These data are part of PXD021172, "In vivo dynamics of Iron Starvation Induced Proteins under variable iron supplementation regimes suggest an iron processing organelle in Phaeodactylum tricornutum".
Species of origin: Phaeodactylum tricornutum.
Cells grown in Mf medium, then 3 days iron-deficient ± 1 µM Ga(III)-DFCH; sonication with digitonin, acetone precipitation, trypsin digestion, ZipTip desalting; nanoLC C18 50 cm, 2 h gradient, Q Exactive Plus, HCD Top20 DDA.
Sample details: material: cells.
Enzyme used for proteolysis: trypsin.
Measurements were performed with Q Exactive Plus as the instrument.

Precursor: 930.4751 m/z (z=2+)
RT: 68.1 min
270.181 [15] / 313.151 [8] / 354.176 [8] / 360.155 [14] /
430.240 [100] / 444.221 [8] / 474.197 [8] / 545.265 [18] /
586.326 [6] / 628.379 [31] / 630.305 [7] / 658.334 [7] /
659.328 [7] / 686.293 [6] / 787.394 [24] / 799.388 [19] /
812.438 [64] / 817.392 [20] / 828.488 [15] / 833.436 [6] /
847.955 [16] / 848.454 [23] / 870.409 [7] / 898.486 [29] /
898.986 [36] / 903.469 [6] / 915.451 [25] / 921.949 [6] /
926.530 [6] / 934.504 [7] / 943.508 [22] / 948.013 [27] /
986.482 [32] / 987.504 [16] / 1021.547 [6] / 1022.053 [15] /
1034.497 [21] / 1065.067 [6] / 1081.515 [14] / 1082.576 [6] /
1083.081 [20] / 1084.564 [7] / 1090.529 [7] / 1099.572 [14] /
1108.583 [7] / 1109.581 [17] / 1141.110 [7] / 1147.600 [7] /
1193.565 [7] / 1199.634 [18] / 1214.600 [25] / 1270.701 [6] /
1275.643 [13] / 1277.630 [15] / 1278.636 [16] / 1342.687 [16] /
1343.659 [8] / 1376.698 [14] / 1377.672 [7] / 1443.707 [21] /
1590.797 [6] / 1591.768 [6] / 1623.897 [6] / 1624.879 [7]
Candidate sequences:
* LGVFTQDLAQELDPSAR [0.99]
Modified residues: none
Backbone bonds with an ion: 9 of 16
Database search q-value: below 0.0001
Observed mass: 1858.936 Da
Fragment ions:
ion	m/z
y4	430.240
y9	986.482
y11	1214.600
y8	915.451
y7	787.394
y13	1443.707
y5	545.265
b3	270.181
y10	1099.572